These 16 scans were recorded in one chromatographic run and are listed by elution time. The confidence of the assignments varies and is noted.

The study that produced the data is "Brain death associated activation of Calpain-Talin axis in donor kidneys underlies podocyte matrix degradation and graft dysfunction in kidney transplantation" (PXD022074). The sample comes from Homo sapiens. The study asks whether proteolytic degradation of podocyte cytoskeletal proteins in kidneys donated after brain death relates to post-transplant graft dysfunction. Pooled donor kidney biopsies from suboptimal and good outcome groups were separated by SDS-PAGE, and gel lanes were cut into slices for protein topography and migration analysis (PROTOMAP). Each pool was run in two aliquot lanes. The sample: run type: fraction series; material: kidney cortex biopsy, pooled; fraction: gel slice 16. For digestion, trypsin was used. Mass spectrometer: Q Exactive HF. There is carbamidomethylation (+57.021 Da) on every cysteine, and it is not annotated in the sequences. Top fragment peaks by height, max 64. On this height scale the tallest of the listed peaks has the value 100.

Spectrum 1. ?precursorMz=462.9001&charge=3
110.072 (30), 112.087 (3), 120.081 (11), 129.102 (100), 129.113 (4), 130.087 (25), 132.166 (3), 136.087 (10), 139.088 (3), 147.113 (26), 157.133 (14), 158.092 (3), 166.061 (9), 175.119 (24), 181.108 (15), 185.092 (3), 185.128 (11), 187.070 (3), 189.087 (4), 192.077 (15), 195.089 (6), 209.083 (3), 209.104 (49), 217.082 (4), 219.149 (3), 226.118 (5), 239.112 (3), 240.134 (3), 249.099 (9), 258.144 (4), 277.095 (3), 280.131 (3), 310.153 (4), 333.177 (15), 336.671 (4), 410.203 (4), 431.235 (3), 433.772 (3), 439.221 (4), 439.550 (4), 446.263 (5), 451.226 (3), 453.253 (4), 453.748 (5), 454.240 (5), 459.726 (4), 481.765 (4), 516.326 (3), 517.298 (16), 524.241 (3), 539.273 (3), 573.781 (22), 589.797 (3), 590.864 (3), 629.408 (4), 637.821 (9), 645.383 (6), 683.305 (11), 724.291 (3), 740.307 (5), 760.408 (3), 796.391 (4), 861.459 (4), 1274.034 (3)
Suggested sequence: AHTDTTDKALGEK - 0.99
Molecular formula: C57H95N17O23
Cleavages seen: 11 of 12
Assignments:
- 110.072: H immonium
- 129.102: y1-H2O+
- 130.087: y1-NH3+
- 147.113: y1+
- 181.108: a2+
- 209.104: b2+
- 258.144: y2-H2O+
- 310.153: b3+
- 333.177: y3+
- 431.235: y8++
- 439.221: y12+++
- 446.263: y4+
- 481.765: y9++
- 517.298: y5+
- 539.273: y10++
- 589.797: y11++
- 645.383: y6+
- 724.291: b7-H2O+
- 760.408: y7+
- 861.459: y8+

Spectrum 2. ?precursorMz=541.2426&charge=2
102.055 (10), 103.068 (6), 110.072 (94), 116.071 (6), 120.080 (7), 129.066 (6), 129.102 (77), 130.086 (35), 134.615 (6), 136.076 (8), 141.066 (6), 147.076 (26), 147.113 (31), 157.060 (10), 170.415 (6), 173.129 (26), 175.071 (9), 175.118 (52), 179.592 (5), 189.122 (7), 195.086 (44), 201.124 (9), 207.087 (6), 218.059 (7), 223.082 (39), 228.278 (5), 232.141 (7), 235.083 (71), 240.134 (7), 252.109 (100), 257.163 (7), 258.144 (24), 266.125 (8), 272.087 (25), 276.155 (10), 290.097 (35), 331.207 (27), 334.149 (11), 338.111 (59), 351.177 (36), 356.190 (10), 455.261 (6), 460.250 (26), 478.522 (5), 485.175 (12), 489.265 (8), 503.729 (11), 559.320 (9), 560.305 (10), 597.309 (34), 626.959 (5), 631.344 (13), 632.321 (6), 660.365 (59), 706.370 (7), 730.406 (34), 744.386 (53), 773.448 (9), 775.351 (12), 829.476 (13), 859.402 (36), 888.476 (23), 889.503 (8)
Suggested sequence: (+27.99)-GHDFHEGVR - 0.85
Molecular formula: C46H64N16O15
Cleavages seen: 6 of 8
Assignments:
- 102.055: E immonium
- 110.072: H immonium
- 120.080: F immonium
- 175.118: y1+
- 195.086: a2+
- 223.082: b2+
- 257.163: y2-NH3+
- 331.207: y3+
- 338.111: b3+
- 460.250: y4+
- 485.175: b4+
- 597.309: y5+
- 859.402: y7+

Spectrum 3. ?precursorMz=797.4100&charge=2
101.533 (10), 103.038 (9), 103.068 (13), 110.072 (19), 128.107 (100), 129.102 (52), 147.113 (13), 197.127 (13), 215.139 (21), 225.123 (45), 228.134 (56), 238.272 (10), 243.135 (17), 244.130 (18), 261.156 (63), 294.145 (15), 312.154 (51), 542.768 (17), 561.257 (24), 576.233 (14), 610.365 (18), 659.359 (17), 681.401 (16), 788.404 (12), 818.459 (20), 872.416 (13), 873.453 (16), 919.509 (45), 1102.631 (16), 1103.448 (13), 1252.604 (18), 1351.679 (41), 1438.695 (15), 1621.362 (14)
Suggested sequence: (+42.01)-LSSMDVTHAHLVNK - 0.90
Molecular formula: C68H112N20O22S
Cleavages seen: 10 of 13
Assignments:
- 110.072: H immonium
- 128.107: a1+
- 129.102: y1-H2O+
- 147.113: y1+
- 215.139: a2+
- 225.123: b2-H2O+
- 243.135: b2+
- 244.130: y2-NH3+
- 261.156: y2+
- 312.154: b3-H2O+
- 561.257: b10++
- 576.233: b5+
- 610.365: y5+
- 681.401: y6+
- 788.404: prec-H2O++
- 818.459: y7+
- 919.509: y8+
- 1351.679: y12+
- 1438.695: y13+

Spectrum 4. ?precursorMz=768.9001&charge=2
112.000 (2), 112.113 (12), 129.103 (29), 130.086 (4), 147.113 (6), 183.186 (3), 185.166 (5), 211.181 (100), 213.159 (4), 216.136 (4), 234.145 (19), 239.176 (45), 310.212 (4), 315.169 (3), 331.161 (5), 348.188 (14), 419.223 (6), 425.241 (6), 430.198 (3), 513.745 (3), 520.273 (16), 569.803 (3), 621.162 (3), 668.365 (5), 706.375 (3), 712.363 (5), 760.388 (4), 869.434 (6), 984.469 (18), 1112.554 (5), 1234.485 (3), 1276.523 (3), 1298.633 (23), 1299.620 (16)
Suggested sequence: (+26.02)-IVADKDYSVTANSK - 0.75
Assignments:
- 112.113: a1+
- 129.103: y1-H2O+
- 130.086: y1-NH3+
- 147.113: y1+
- 211.181: a2+
- 216.136: y2-H2O+
- 234.145: y2+
- 239.176: b2+
- 310.212: b3+
- 315.169: internal-ADK
- 331.161: y3-NH3+
- 348.188: y3+
- 419.223: y4+
- 425.241: b4+
- 520.273: y5+
- 668.365: b6+
- 706.375: y7+
- 760.388: prec-NH3++
- 869.434: y8+
- 984.469: y9+
- 1112.554: y10+
- 1298.633: y12+

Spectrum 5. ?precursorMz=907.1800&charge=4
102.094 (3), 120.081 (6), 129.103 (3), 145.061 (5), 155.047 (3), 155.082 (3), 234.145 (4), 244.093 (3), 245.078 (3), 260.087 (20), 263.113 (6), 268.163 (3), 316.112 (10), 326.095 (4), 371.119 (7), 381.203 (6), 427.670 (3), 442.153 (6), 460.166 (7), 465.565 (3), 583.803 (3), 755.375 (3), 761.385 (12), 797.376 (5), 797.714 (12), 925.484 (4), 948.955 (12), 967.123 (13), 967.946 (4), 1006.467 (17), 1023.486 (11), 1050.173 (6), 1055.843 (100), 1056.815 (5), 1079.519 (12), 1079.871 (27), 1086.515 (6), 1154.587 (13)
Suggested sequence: SGDEAPGLFFVDAERVPCRHDDVFFPPSASFR picked at isotope +1 - 0.90
Molecular formula: C163H234N44O49S
Cleavages seen: 9 of 31
Assignments:
- 120.081: F immonium
- 145.061: b2+
- 155.082: internal-PG
- 260.087: b3+
- 268.163: internal-PGL
- 316.112: internal-DEA
- 371.119: b4-H2O+
- 381.203: y7++
- 442.153: b5-H2O+
- 460.166: b5+
- 761.385: y7+
- 797.376: y20+++
- 797.714: y20+++ isotope
- 967.946: y16++
- 1023.486: y26+++
- 1055.843: y27+++
- 1079.519: y28+++
- 1086.515: y18-H2O++
- 1154.587: y10+

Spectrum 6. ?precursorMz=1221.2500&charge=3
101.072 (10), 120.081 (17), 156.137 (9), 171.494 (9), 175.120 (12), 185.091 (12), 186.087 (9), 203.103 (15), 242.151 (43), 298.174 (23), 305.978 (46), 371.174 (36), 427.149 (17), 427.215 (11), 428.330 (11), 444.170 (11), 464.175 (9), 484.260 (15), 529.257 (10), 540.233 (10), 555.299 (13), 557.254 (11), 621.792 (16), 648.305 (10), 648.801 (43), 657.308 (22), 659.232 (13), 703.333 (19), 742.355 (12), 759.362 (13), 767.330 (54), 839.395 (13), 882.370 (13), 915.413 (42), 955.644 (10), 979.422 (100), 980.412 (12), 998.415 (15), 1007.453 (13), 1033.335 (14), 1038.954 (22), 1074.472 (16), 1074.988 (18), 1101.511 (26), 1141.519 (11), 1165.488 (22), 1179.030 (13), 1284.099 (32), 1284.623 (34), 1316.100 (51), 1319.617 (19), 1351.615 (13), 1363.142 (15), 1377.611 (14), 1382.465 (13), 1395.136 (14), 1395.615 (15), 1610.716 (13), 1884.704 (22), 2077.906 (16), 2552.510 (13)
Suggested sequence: TTIQGEEISAPICIAPTGFHCLVWPDGEM(+15.99)STAR picked at isotope +1 - 0.85 or TTIQ(+0.98)GEEISAPICIAPTGFHCLVWPDGEM(+15.99)STAR - 0.05
The extra dalton could be deamidation or an isotope peak.
Molecular formula: C158H246N42O52S3
Cleavages seen: 13 of 32
Assignments, assuming the first:
- 101.072: Q immonium
- 120.081: F immonium
- 175.120: y1+
- 185.091: b2-H2O+
- 203.103: b2+
- 298.174: b3-H2O+
- 371.174: internal-PIC
- 427.215: b4-NH3+
- 444.170: internal-QGEE
- 703.333: y7-CH4SO+
- 759.362: b7+
- 767.330: y7+
- 882.370: y8+
- 915.413: y9-CH4SO+
- 979.422: y9+
- 1038.954: y18++
- 1074.472: y19++
- 1165.488: y10+
- 1284.099: y23-CH4SO++
- 1316.100: y23++
- 1319.617: y24-CH4SO++
- 1351.615: y24++
- 1363.142: y25-CH4SO++
- 1377.611: y12+
- 1395.136: y25++

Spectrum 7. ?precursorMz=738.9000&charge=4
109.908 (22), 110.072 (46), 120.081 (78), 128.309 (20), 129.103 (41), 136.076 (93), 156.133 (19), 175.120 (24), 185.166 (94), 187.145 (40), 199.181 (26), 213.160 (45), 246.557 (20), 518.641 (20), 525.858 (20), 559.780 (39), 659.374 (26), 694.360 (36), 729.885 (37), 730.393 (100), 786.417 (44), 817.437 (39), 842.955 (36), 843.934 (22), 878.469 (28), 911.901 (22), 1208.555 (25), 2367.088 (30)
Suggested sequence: LVQPQDRQDAVHAILAYSQSAEELLR picked at isotope +2 - 0.90
Molecular formula: C128H208N38O42
Cleavages seen: 9 of 25
Assignments:
- 110.072: H immonium
- 136.076: Y immonium
- 175.120: y1+
- 185.166: a2+
- 213.160: b2+
- 659.374: y5+
- 694.360: b12++
- 729.885: b13++
- 730.393: b13++ isotope
- 786.417: b14++
- 817.437: y7+
- 842.955: b15++
- 878.469: b16++

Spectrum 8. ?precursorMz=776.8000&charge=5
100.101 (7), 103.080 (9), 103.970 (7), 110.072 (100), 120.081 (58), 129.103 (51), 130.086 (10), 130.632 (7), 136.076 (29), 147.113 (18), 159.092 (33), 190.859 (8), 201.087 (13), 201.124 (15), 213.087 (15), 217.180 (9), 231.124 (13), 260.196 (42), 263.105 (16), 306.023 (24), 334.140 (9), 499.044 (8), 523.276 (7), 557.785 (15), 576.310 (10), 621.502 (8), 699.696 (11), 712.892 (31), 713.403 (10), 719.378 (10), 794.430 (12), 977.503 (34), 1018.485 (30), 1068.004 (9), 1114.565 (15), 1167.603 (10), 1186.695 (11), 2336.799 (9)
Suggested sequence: EVKDKHPDLPLAVYHVSGEFAMLWHGAQAGAFDLK picked at isotope +3 - 0.60
Assignments:
- 110.072: H immonium
- 120.081: F immonium
- 129.103: y1-H2O+
- 130.086: y1-NH3+
- 136.076: Y immonium
- 147.113: y1+
- 159.092: W immonium
- 201.124: a2+
- 213.087: internal-PD
- 260.196: y2+
- 334.140: internal-GEF
- 557.785: y11++
- 576.310: y5-NH3+
- 712.892: b13-H2O++
- 719.378: b6-H2O+
- 794.430: b14-H2O++
- 977.503: y10+
- 1018.485: y19++
- 1114.565: y11+

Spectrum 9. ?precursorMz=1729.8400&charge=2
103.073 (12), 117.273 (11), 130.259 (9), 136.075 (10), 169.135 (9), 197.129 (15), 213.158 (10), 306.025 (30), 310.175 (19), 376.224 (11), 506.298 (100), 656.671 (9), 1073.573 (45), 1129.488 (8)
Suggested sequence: LVYVCDPVLGDKWDGEGSMYVPEDLLPVYK picked at isotope +2 - 0.60
Assignments:
- 136.075: Y immonium
- 169.135: internal-PV-CO
- 197.129: internal-PV
- 213.158: b2+
- 310.175: y2+
- 376.224: b3+
- 506.298: y4+
- 1073.573: y9+

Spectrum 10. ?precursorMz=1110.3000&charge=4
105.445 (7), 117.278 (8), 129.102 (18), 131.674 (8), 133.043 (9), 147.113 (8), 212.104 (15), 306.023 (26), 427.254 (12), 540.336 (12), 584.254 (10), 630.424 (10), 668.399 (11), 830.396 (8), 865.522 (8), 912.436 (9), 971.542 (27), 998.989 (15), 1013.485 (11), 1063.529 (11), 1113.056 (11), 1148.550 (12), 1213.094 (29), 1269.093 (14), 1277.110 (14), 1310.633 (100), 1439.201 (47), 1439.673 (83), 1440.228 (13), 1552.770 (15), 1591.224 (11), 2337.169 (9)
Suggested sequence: GSLSVEEQLSLISGCPNIQEAVEGAMHIQECVPEDLELKK picked at isotope +1 - 0.85
Molecular formula: C188H310N50O67S3
Cleavages seen: 12 of 39
Assignments:
- 129.102: y1-H2O+
- 133.043: C(cam) immonium
- 147.113: y1+
- 584.254: internal-PEDLE
- 630.424: y5+
- 830.396: b8+
- 971.542: y8+
- 998.989: y17++
- 1013.485: b10-NH3+
- 1063.529: y18++
- 1113.056: y19++
- 1148.550: y20++
- 1213.094: y21++
- 1277.110: y22++
- 1439.201: y25++
- 1591.224: y28++

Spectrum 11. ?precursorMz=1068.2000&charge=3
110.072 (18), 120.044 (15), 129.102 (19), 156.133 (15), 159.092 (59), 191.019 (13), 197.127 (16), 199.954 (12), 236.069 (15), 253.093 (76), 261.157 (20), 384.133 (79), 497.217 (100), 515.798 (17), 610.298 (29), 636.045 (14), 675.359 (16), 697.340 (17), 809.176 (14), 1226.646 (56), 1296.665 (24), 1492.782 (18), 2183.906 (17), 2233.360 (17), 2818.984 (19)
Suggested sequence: DHMLIPVSMSELEKVDGLLTCCSVLINK picked at isotope +1 - 0.60
Assignments:
- 110.072: H immonium
- 129.102: y1-H2O+
- 197.127: internal-PV
- 253.093: b2+
- 261.157: y2+
- 384.133: b3+
- 497.217: b4+
- 610.298: b5+
- 1296.665: y23++

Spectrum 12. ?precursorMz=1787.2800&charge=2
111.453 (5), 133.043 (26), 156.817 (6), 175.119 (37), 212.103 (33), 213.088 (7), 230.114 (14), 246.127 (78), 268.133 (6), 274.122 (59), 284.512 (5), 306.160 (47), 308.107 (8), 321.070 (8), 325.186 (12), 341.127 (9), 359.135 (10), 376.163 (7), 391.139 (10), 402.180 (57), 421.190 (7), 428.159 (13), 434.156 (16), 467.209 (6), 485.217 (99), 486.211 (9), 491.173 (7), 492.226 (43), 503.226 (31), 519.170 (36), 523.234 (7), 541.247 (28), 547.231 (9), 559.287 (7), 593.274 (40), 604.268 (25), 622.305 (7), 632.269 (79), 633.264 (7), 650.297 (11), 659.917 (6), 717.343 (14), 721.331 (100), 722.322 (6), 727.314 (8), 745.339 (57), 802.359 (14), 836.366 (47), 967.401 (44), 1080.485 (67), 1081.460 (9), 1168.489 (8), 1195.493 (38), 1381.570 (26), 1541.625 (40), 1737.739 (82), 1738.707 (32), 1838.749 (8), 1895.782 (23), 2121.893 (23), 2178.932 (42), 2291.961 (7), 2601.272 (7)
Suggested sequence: CIQTFPTCCLLGPEGTPVCWDLMDQTGEMR picked at isotope +1 - 0.99
Molecular formula: C150H234N40O49S6
Cleavages seen: 19 of 29
Assignments:
- 133.043: a1+
- 175.119: y1+
- 212.103: internal-QT-H2O
- 230.114: internal-QT
- 246.127: a2+
- 274.122: b2+
- 306.160: y2+
- 321.070: internal-CC
- 402.180: b3+
- 434.156: internal-CCL
- 485.217: b4-H2O+
- 486.211: b4-NH3+
- 492.226: y4+
- 503.226: b4+
- 519.170: internal-PTCC
- 593.274: y5+
- 622.305: a5+
- 633.264: b5-NH3+
- 650.297: b5+
- 721.331: y6+
- 745.339: internal-PTCCLL
- 836.366: y7+
- 967.401: y8+
- 1080.485: y9+
- 1081.460: y19-NH3++
- 1195.493: y10+
- 1381.570: y11+
- 1541.625: y12+
- 1737.739: y14+
- 1895.782: y16+
- 2121.893: y18+
- 2178.932: y19+

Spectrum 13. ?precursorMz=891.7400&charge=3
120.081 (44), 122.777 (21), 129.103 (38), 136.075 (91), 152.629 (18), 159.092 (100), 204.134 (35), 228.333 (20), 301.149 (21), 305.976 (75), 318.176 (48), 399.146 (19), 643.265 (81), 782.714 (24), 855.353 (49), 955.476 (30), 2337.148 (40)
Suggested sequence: M(+15.99)NHMLPDPGTWEEYFETFINGK picked at isotope +1 - 0.80 or MNHM(+15.99)LPDPGTWEEYFETFINGK picked at isotope +1 - 0.10
Localization is not certain.
Assignments, assuming the first:
- 120.081: F immonium
- 129.103: y1-H2O+
- 136.075: Y immonium
- 159.092: W immonium
- 204.134: y2+
- 301.149: y3-NH3+
- 318.176: y3+
- 399.146: b3+
- 643.265: b5+
- 855.353: b7+
- 955.476: y8+

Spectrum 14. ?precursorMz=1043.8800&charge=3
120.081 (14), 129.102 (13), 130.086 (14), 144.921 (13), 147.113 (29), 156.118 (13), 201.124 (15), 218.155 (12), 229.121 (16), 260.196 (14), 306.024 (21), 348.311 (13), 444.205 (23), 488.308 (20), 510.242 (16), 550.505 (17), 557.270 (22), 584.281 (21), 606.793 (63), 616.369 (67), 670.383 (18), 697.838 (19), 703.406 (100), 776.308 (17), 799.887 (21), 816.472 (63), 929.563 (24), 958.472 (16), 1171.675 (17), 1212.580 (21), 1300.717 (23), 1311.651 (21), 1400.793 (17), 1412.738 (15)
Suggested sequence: FPQHTIM(+15.99)AGNVVTGEMVEELILSGADIIK picked at isotope +1 - 0.98
Molecular formula: C138H226N34O44S2
Cleavages seen: 14 of 28
Assignments:
- 120.081: F immonium
- 129.102: y1-H2O+
- 130.086: y1-NH3+
- 147.113: y1+
- 201.124: internal-VT
- 260.196: y2+
- 488.308: y4+
- 510.242: b4+
- 557.270: b10++
- 606.793: b11++
- 616.369: y6+
- 697.838: b13-H2O++
- 703.406: y7+
- 799.887: b15++
- 816.472: y8+
- 929.563: y9+
- 1171.675: y11+
- 1212.580: b11+
- 1300.717: y12+
- 1311.651: b12+

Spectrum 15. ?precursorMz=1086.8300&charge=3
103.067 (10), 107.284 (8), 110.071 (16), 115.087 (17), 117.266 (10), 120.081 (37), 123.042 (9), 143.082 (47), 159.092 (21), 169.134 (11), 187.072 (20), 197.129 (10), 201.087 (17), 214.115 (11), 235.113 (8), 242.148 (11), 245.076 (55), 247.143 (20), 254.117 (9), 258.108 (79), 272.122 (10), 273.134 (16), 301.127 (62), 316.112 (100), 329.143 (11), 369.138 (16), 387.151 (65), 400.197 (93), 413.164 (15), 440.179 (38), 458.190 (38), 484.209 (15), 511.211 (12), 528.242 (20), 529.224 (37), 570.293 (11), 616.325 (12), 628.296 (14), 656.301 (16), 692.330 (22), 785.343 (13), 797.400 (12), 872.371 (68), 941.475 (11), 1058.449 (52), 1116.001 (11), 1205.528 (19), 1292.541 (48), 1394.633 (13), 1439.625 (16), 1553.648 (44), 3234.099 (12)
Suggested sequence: AADEAAVNWVFVTDTLNFSFWSEQDEHK picked at isotope +2 - 0.40 or AADEAAVN(+0.98)WVFVTDTLNFSFWSEQDEHK picked at isotope +1 - 0.40 or AADEAAVNWVFVTDTLN(+0.98)FSFWSEQDEHK picked at isotope +1 - 0.20
The extra dalton could be deamidation or an isotope peak.
Assignments, assuming the first:
- 110.071: H immonium
- 115.087: a2+
- 120.081: F immonium
- 143.082: b2+
- 159.092: W immonium
- 187.072: internal-AD
- 201.087: internal-EA
- 242.148: internal-AAV
- 245.076: internal-DE
- 247.143: internal-VF
- 258.108: b3+
- 273.134: internal-NW-CO
- 301.127: internal-NW
- 316.112: internal-ADE
- 369.138: b4-H2O+
- 387.151: b4+
- 400.197: internal-VNW
- 440.179: b5-H2O+
- 458.190: b5+
- 511.211: b6-H2O+
- 528.242: y4+
- 529.224: b6+
- 628.296: b7+
- 656.301: y5+
- 785.343: y6+
- 872.371: y7+
- 1058.449: y8+
- 1205.528: y9+
- 1292.541: y10+
- 1439.625: y11+
- 1553.648: y12+

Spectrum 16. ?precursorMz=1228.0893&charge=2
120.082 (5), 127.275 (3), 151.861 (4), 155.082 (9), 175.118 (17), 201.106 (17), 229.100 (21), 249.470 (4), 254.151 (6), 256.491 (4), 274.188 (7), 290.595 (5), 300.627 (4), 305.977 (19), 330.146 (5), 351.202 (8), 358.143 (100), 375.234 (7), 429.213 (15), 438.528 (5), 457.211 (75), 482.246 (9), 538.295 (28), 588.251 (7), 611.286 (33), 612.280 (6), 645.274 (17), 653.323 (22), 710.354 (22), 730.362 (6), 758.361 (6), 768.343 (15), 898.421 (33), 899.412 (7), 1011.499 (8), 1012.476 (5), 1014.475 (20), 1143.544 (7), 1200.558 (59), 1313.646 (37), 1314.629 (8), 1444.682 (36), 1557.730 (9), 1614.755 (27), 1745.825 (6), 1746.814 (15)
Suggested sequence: (+26.02)-AGVPMEVMGLMLGEFVDDYTVR - 0.90
Cleavages seen: 19 of 21
Assignments:
- 120.082: F immonium
- 155.082: b2+
- 175.118: y1+
- 201.106: internal-PM-CO
- 229.100: internal-PM
- 254.151: b3+
- 274.188: y2+
- 351.202: b4+
- 358.143: internal-PME
- 375.234: y3+
- 457.211: internal-VPME
- 482.246: b5+
- 538.295: y4+
- 588.251: internal-PMEVM
- 611.286: b6+
- 645.274: internal-PMEVMG
- 653.323: y5+
- 710.354: b7+
- 768.343: y6+
- 898.421: b9+
- 1011.499: b10+
- 1014.475: y8+
- 1143.544: y9+
- 1200.558: y10+
- 1313.646: y11+
- 1444.682: y12+
- 1614.755: y14+
- 1745.825: y15+